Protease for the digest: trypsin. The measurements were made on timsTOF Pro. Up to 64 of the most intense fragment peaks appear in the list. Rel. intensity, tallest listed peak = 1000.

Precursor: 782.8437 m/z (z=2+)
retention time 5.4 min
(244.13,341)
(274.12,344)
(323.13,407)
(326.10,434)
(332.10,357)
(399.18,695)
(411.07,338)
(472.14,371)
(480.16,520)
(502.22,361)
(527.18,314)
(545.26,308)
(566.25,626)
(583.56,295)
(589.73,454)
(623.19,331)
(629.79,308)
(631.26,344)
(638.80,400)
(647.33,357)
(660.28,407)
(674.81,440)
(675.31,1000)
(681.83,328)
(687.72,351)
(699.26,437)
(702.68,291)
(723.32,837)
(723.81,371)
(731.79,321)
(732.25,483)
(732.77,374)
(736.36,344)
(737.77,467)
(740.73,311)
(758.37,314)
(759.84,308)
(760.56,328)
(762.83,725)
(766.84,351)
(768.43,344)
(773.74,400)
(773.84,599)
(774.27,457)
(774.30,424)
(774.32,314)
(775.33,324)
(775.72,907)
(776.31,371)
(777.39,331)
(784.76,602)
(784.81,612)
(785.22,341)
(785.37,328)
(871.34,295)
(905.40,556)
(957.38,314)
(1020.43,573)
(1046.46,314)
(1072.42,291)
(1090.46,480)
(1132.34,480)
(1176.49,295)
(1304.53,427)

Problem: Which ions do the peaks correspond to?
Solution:
* 647.33 = y5
* 905.40 = y7 +EE
* 1020.43 = y8 +N[Deamidated]
* 674.81 = y11++ +SLQ
* 545.26 = b5
* 660.28 = b6 +N[Deamidated]
* 1046.46 = b9 +EEK
* 1304.53 = b11 +EE
* 244.13 = y2-NH3
* 502.22 = y4-NH3
* 758.37 = y6-H2O
* 566.25 = y9-NH3++
* 723.32 = y12-H2O++
* 723.81 = y12-NH3++
* 399.18 = b4-H2O
* 773.84 = p-H2O++
* 774.32 = p-NH3++

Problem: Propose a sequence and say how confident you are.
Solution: TDSLQN[Deamidated]EEKEENK 99%